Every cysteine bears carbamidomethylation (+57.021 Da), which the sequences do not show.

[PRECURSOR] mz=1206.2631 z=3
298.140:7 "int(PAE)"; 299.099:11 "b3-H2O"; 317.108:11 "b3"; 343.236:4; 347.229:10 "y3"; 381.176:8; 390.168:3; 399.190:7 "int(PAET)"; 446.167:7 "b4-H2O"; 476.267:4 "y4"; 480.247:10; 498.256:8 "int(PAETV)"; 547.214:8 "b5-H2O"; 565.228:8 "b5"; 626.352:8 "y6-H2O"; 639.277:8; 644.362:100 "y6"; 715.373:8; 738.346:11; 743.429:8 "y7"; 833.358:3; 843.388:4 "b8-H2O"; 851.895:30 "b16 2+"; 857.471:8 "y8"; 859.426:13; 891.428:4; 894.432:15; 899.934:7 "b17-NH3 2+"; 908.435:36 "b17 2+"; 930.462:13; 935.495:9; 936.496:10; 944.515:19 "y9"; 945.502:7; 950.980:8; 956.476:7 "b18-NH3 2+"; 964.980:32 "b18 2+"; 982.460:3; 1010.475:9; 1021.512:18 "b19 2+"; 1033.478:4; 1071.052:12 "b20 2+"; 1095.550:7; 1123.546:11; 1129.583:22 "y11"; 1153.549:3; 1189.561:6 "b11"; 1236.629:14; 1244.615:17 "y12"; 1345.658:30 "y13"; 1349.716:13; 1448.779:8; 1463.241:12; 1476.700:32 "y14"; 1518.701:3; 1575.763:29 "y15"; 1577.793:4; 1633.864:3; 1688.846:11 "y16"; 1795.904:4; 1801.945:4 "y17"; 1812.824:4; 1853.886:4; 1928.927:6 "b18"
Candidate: DNSFTKPAGDRDNVANILIVMTDGQSNVPAETVK - good
Modified residues: none
Monoisotopic mass: 3615.7839 Da
Precursor mass error: -4.5 ppm
Bonds covered: 17 of 33
Source protein: Uncharacterized protein (DPMN_176532, A0A9D4E9N2)
Residues: 123-156
Organism: Dreissena polymorpha
Precursor neutral mass: 3615.767 Da
Residues the ladder does not order: D1-S3, F4-T5, K6-R11, D12-N16, G24-Q25, P29-A30, T32-K34

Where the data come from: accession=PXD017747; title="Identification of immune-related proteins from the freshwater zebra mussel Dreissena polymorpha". Sample origin: Dreissena polymorpha. Proteolytic enzyme: trypsin. Instrument of acquisition: Q Exactive HF.